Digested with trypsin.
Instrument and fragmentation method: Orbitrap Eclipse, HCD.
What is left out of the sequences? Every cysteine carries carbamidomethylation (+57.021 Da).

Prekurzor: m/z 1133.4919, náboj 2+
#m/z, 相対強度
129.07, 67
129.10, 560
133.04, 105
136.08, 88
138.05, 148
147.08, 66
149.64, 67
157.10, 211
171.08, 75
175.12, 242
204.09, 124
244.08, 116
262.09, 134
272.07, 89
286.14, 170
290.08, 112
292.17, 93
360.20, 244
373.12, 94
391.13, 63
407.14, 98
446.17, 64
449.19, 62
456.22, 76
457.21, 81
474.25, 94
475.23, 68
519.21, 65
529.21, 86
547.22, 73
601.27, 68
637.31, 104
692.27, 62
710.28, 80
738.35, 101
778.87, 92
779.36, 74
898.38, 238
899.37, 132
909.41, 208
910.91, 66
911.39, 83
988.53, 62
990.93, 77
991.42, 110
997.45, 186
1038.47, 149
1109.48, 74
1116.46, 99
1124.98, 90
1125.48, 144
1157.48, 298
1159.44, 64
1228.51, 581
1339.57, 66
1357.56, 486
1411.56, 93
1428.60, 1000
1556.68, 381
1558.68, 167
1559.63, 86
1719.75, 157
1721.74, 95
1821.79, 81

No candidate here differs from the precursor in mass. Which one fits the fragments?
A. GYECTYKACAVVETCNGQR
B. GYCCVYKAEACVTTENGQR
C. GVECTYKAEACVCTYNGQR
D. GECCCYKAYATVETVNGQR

C fits best.

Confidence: 99%
Peak labels: y12 (1428.60) | y10 (1228.51) | a2 (129.10) | y11 (1357.56) | y13 (1556.68) | y9 (1157.48) | y3 (360.20) | y1 (175.12) | y7 (898.38) | b2 (157.10) | b8 (909.41) | y8 (997.45) | b3 (286.14) | y14 (1719.75) | b9 (1038.47) | precursor-NH3^2+ isotope (1125.48) | int. CT (262.09) | int. CT-H2O (244.08) | int. EC (290.08) | immonium C(cam) (133.04) | y5 (637.31) | y6 (738.35) | y4 (474.25) | int. YK (292.17) | y12-NH3 (1411.56) | precursor-NH3^2+ (1124.98) | int. EC-H2O (272.07) | immonium Y (136.08) | b5-H2O (529.21) | y4-NH3 (457.21) | b6 (710.28) | y16^2+ (990.93) | b10 (1109.48) | b5 (547.22) | y15^2+ (910.91) | y11-H2O (1339.57) | b4 (446.17) | b6-H2O (692.27)